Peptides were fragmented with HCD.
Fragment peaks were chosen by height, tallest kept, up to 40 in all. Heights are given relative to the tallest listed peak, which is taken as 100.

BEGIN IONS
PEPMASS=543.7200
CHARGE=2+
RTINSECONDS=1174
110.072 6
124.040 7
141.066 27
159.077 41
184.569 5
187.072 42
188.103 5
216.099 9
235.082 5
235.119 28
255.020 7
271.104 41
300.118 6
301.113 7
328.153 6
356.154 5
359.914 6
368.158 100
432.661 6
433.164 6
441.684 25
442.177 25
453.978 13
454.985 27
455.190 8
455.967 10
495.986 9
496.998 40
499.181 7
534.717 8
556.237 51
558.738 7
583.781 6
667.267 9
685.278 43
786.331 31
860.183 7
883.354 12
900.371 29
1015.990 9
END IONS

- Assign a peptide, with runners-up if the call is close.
  GENTETSPHD, almost certain, 99%

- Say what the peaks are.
  - 110.07: imm(H)
- 159.08: a2
- 187.07: b2
- 188.10: internal NT-CO
- 216.10: internal NT
- 235.12: internal PH
- 271.10: y2
- 301.11: b3
- 368.16: y3
- 441.68: y8-H2O²⁺
- 442.18: y8-NH3²⁺
- 455.19: y4
- 534.72: parent-H2O²⁺
- 556.24: y5
- 667.27: y6-H2O
- 685.28: y6
- 786.33: y7
- 883.35: y8-NH3
- 900.37: y8

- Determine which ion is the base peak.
  At m/z 368.158 the ion is y3, which denotes the last 3 residues (PHD), charge 1+.

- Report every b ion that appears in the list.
  b2 and b3.

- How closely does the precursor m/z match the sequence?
  Theoretical m/z = 543.7203, thus error = -0.6 ppm.

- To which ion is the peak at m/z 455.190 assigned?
  Ion y4 is the peak at m/z 455.190: the last 4 residues (SPHD), charge 1+.